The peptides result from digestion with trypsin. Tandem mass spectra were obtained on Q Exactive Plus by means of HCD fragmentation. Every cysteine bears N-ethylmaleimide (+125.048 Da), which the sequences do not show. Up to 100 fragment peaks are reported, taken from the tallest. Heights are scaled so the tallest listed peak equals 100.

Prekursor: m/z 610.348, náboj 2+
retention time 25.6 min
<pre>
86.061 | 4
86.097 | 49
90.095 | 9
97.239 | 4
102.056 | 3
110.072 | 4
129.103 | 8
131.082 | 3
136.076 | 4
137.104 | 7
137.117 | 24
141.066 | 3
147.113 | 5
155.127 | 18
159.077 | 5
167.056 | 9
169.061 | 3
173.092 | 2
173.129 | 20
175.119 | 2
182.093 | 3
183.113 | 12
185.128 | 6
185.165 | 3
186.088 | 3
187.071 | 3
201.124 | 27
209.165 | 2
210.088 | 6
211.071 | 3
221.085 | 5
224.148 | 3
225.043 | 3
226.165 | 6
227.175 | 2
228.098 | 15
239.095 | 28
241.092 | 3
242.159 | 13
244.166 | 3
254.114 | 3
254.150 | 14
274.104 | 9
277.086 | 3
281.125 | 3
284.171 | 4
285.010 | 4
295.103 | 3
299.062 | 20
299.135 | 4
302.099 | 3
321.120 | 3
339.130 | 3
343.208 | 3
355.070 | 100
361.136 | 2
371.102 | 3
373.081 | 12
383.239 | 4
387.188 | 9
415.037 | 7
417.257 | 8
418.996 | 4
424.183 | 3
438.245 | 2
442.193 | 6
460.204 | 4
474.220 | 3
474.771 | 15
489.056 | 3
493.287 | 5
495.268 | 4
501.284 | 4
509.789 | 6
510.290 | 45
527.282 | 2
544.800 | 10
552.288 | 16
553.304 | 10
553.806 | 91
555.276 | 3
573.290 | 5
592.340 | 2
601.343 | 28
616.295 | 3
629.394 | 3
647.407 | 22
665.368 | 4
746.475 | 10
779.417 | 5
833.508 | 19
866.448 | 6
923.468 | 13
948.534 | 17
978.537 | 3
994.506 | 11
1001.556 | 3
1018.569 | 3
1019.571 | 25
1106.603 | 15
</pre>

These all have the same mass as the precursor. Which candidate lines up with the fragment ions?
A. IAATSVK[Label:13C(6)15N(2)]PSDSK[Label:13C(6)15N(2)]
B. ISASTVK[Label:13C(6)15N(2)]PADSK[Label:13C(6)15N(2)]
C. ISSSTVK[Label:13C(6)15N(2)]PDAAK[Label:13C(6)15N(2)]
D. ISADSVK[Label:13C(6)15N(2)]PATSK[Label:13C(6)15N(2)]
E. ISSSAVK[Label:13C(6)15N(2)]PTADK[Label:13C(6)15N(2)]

Final answer: D, ISADSVK[Label:13C(6)15N(2)]PATSK[Label:13C(6)15N(2)]. Matched b and y ions per candidate: 6 for A, 10 for B, 7 for C, 18 for D and 6 for E.

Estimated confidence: 0.99
Assigned peaks:
86.097  immonium L/I
131.082  internal SA-CO
137.117  y1-H2O
141.066  internal SA-H2O
155.127  y1
159.077  internal SA
173.092  internal AT
173.129  a2
183.113  b2-H2O
187.071  internal AD
201.124  b2
224.148  y2-H2O
242.159  y2
244.166  a3
254.150  b3-H2O
274.104  internal SAD
343.208  y3
361.136  internal SADS
387.188  b4
417.257  y8^2
438.245  internal DSVK[Label:13C(6)15N(2)]
474.220  b5
474.771  y9^2
493.287  y5-H2O
501.284  y10-H2O^2
510.290  y10^2
544.800  y11-H2O^2
553.806  y11^2
555.276  b6-H2O
573.290  b6
601.343  precursor-H2O^2
629.394  y6-H2O
647.407  y6
746.475  y7
833.508  y8
948.534  y9
978.537  b10
1001.556  y10-H2O
1019.571  y10
1106.603  y11